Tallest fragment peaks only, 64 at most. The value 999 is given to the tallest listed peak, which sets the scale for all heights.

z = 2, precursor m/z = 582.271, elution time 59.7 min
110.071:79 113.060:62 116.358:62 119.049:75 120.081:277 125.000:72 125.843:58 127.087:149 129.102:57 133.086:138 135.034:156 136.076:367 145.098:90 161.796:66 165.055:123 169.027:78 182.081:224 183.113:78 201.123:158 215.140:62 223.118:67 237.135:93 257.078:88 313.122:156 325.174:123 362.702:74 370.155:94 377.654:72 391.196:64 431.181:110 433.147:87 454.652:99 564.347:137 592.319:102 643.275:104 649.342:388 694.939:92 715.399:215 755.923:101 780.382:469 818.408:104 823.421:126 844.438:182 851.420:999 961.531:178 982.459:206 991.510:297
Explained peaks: 182.081 y(1), 313.122 y(2), 237.135 b(2), 592.319 b(5), 649.342 b(6), 325.174 b(6)²⁺, 780.382 b(7), 851.420 b(8), 982.459 b(9), 823.421 a(8), 110.071 immonium H, 136.076 immonium Y
Best candidate: HVINQGMAMY
Confidence: 99%
Modified residues: none
Intensity explained: 46%
Backbone bonds with an ion: 6 of 9
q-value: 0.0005
Order taken from the database: H1-V2, I3-Q5

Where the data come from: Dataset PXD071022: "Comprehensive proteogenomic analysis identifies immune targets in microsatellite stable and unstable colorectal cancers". This sample is of Homo sapiens origin. Frozen tumour tissue was homogenised and lysed in CHAPS. MHC I complexes were immunoprecipitated with W6/32, eluted with acid and peptides desalted on C18 stage tips. Runs used a nanoLC Aurora 25 cm C18 column with a 106 min gradient on an Orbitrap Ascend in DDA mode. Sample details: material: primary tumor tissue (colon); clinical group: colorectal adenocarcinoma; extract: HLA class I peptides (W6/32 immunoprecipitation). Which protease was used? None; the peptides were measured undigested. Source instrument: Orbitrap Ascend.